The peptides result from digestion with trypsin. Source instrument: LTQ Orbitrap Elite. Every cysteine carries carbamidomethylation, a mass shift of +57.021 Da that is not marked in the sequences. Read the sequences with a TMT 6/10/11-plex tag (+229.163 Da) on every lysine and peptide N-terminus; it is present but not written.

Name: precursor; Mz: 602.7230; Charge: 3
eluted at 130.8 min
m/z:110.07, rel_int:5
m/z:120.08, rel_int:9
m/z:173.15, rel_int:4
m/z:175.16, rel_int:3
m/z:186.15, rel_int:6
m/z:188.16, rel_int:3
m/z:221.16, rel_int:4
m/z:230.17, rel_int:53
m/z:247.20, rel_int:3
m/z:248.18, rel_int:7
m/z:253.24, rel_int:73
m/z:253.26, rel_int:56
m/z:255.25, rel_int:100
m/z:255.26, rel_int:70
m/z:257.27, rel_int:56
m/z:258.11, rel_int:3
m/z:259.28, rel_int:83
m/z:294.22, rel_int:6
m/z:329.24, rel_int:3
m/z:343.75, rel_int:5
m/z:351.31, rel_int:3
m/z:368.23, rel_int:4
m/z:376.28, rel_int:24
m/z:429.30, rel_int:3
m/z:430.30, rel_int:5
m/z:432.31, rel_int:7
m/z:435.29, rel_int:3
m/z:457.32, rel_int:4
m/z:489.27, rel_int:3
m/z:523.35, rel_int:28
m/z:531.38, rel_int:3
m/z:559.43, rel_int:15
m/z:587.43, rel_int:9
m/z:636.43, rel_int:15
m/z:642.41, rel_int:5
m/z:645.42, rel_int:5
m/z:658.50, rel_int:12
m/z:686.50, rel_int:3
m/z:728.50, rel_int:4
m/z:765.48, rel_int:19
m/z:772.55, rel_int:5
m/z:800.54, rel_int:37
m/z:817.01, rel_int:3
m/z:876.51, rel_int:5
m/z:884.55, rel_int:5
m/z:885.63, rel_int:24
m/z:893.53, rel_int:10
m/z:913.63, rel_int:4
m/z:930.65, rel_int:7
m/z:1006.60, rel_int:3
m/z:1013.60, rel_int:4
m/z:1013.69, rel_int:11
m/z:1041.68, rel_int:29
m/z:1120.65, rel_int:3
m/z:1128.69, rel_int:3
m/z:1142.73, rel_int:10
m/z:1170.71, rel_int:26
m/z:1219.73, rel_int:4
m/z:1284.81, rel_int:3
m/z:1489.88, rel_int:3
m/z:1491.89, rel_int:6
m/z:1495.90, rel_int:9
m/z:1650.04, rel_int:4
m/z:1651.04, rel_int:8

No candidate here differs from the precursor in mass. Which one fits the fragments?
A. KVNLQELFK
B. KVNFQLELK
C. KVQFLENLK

KVNLQELFK, choice A. Matched b and y ions stand at 16 for A, 9 for B and 7 for C.

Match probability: 0.99
Annotated peaks: whole tag 230.17, b3 800.54, b5 1041.68, y2 523.35, y1 376.28, a4 885.63, y4 765.48, y3 636.43, a1 559.43, a2 658.50, a5 1013.69, y5 893.53, b1 587.43, F immonium 120.08, b1^2+ 294.22, y5-NH3 876.51, b2^2+ 343.75, a3 772.55, b7^2+ 642.41, b4 913.63, b4^2+ 457.32, y8 1219.73, y7 1120.65, b2 686.50